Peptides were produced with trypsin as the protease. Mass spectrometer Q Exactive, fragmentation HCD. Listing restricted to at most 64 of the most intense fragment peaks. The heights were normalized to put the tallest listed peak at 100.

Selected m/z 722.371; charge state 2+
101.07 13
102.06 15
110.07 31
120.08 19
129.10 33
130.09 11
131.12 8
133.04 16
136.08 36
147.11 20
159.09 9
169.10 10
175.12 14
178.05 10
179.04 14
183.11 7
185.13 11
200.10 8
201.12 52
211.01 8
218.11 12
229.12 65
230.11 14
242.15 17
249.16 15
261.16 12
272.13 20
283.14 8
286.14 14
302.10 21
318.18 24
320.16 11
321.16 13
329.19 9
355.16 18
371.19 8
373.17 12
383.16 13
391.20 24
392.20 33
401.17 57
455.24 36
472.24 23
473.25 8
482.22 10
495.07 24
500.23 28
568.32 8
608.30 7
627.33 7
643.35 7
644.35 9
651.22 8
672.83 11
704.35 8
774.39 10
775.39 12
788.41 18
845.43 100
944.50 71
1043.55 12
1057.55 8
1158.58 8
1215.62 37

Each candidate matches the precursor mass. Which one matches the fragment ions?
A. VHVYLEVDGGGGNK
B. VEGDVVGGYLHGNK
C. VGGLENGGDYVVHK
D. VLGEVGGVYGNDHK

Candidate B. Looking at matched b and y ions, we get 4 for A, 17 for B, 2 for C and 2 for D.

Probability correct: 99%
What each peak is: 102.06: Imm-E; 110.07: Imm-H; 129.10: y1-H2O; 130.09: y1-NH3; 136.08: Imm-Y; 147.11: y1; 201.12: a2; 229.12: b2; 261.16: y2; 272.13: int GDV; 286.14: b3; 302.10: int EGD; 318.18: y3; 371.19: int GDVV; 373.17: a4; 383.16: b4-H2O; 391.20: int GGYL; 401.17: b4; 455.24: y4; 472.24: a5; 482.22: b5-H2O; 500.23: b5; 568.32: y5; 608.30: y12++; 672.83: y13++; 788.41: y7; 845.43: y8; 944.50: y9; 1043.55: y10; 1158.58: y11; 1215.62: y12